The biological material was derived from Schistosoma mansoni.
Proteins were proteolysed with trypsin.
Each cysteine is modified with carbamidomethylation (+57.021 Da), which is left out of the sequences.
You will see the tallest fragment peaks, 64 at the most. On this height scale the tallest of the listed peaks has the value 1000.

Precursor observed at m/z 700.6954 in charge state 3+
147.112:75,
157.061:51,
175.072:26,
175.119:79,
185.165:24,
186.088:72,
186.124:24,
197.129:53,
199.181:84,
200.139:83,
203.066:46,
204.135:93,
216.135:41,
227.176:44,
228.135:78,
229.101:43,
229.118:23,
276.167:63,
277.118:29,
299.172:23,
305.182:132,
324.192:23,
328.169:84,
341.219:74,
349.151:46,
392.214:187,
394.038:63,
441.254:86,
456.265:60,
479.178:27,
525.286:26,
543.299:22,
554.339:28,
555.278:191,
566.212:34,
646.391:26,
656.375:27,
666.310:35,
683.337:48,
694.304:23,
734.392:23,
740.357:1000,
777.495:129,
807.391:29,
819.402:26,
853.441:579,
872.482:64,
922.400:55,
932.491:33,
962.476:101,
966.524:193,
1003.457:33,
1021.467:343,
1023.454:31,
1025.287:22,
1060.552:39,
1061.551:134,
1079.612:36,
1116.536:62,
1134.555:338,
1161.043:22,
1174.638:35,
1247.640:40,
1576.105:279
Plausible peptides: {"SDFESKPMVLLIGQYSTGK": 0.99}
PTMs: none
Theoretical neutral mass: 2099.0609 Da
Species: Schistosoma mansoni
Measured neutral mass: 2099.064 Da
Order not shown by the fragments: S1-D2, F3-E4, P7-M8
Interpreted peaks:
  147.112 y1+
  204.135 y2+
  305.182 y3+
  392.214 y4+
  555.278 y5+
  683.337 y6+
  740.357 y7+
  853.441 y8+
  966.524 y9+
  1079.612 y10+
  203.066 b2+
  479.178 b4+
  566.212 b5+
  694.304 b6+
  922.400 b8+
  1021.467 b9+
  1134.555 b10+
  1247.640 b11+
  186.124 y2-H2O+
  666.310 y6-NH3+
  1003.457 b9-H2O+
  1116.536 b10-H2O+
  175.072 a2+
  186.088 int GQ
  199.181 int LL-CO
  216.135 int SK
  227.176 int LL
  229.101 int PM
  277.118 int FE
  299.172 int IGQ
  328.169 int PMV
  349.151 int GQY
  441.254 int PMVL
  456.265 int KPMV
  554.339 int PMVLL